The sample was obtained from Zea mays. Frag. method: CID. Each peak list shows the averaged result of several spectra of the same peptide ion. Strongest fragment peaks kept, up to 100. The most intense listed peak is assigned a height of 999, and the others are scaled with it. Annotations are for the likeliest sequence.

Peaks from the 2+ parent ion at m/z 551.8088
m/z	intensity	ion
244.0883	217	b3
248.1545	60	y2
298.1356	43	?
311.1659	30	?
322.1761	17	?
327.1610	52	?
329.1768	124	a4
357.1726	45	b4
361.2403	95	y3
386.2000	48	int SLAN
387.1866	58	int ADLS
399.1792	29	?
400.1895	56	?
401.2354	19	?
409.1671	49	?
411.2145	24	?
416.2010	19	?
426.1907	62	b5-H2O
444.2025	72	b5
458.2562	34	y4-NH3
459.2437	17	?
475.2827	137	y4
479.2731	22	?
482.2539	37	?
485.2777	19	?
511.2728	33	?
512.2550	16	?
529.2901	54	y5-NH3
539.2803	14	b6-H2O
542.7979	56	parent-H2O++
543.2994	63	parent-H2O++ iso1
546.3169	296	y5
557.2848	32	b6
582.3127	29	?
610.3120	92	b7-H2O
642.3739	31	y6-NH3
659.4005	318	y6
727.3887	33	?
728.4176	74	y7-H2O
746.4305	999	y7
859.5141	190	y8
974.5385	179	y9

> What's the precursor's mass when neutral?
Computed: 1101.603 Da. Method: (m/z − 1.00728) × 2.

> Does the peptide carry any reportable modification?
Modifications to report: none.

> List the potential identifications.
GADLSLANLTK
Confidence: confident, 99%

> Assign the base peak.
The ion y7 accounts for m/z 746.4305: the last 7 residues (SLANLTK), charge 1+.

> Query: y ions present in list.
y2, y3, y4, y5, y6, y7, y8 and y9.

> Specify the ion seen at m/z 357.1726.
The m/z 357.1726 peak is b4, meaning the first 4 residues (GADL), charge 1+.

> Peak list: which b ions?
b3, b4, b5 and b6.